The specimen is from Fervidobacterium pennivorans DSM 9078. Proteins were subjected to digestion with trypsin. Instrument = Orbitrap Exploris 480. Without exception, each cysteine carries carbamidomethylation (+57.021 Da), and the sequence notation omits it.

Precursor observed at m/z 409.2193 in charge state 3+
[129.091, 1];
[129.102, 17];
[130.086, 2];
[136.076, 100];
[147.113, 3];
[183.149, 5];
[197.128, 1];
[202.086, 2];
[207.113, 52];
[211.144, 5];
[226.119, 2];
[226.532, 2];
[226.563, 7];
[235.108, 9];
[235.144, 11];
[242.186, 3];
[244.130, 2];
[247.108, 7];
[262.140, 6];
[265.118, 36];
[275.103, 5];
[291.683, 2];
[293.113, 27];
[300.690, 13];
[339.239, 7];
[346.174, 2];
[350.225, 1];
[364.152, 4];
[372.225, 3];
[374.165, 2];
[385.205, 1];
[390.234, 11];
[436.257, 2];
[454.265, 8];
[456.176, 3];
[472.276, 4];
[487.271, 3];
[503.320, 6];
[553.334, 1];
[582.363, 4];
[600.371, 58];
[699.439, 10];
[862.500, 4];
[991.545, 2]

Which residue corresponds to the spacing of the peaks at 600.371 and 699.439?
The interval measures 99.068 and matches valine (V), residue mass 99.068.

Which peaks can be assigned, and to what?
147.113: y1
262.140: y2
390.234: y3
503.320: y4
600.371: y5
300.690: y5^2
699.439: y6
350.225: y6^2
862.500: y7
991.545: y8
235.108: b2
364.152: b3
129.102: y1-18
130.086: y1-17
244.130: y2-18
372.225: y3-18
582.363: y5-18
291.683: y5-18^2
487.271: y8-18^2
207.113: a2
183.149: PL-28 internal
197.128: VP internal
211.144: PL internal
242.186: LK internal
265.118: YE-28 internal
275.103: YE-18 internal
293.113: YE internal
339.239: PLK internal
454.265: PLKD internal
456.176: YEY internal
136.076: imm. Y

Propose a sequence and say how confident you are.
1. AYEYVPLKDK [99%]